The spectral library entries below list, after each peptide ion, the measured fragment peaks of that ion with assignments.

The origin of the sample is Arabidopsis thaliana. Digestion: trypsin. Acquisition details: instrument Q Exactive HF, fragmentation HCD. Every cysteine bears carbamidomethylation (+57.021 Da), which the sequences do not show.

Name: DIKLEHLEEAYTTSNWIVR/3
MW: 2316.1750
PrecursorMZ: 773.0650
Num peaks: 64
120.081 28
129.102 45
136.076 88 imm(Y)
175.120 36 y1
199.181 22
201.089 26 internal EA
201.123 78 a2
209.913 21
215.139 26 internal LE-CO
225.124 14 internal LE-H2O
227.175 18
229.118 23 b2
235.108 14 internal AY
243.134 26 internal LE
251.150 25
274.188 15 y2
354.165 21 internal LEE-H2O
360.198 15
368.701 14 b6 2+
372.178 23 internal LEE
380.193 17 internal LEH
387.272 18 y3
425.198 35
443.211 22 internal LEEA
471.293 13
475.755 15
489.766 23 b8 2+
542.280 13
554.287 52 b9 2+
573.353 21 y4
575.807 15
589.806 57 b10 2+
618.285 18
657.337 14
671.339 16 b11 2+
687.400 24 y5
699.412 12
718.404 18
736.400 18 b6
747.325 31
769.332 18
856.359 51
860.412 31
875.477 75 y7
907.464 24
950.491 14
976.522 90 y8
978.499 15
994.489 13
994.988 19
1003.429 100
1045.033 12 y17 2+
1061.519 16
1089.578 15 b9-H2O
1092.585 15 y18-H2O 2+
1102.494 22
1139.586 49 y9
1140.574 13
1173.534 20
1178.589 29 b10
1210.611 20 y10
1319.671 23
1339.655 14 y11
1341.652 29 b11
Conf.: near certain, 99%